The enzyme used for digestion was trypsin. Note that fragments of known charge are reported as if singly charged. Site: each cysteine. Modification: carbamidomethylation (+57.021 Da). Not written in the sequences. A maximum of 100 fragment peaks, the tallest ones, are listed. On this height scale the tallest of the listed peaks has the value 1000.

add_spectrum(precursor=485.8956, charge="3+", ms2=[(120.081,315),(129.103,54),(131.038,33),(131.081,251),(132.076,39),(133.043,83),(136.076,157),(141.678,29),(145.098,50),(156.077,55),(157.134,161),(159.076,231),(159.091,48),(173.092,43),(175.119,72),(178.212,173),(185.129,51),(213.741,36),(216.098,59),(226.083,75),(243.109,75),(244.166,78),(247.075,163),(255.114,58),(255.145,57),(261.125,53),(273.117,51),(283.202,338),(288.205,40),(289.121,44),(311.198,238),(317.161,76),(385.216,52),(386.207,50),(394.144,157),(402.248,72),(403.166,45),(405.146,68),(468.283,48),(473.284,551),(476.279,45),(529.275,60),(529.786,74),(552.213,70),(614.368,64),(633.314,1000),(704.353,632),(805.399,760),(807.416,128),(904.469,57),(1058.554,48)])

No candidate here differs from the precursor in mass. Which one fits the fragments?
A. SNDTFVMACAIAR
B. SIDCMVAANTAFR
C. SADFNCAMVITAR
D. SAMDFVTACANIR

Option: D; peptide: SAMDFVTACANIR.

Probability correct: 0.99
Identified fragments:
- 120.081: imm. F
- 131.081: a2
- 133.043: imm. C(cam)
- 145.098: int(TA-CO)
- 159.076: b2
- 173.092: int(TA)
- 175.119: y1
- 247.075: int(MD)
- 288.205: y2
- 317.161: y5++
- 385.216: y3-NH3
- 394.144: int(MDF)
- 402.248: y3
- 405.146: b4
- 473.284: y4
- 552.213: b5
- 633.314: y5
- 704.353: y6
- 805.399: y7
- 904.469: y8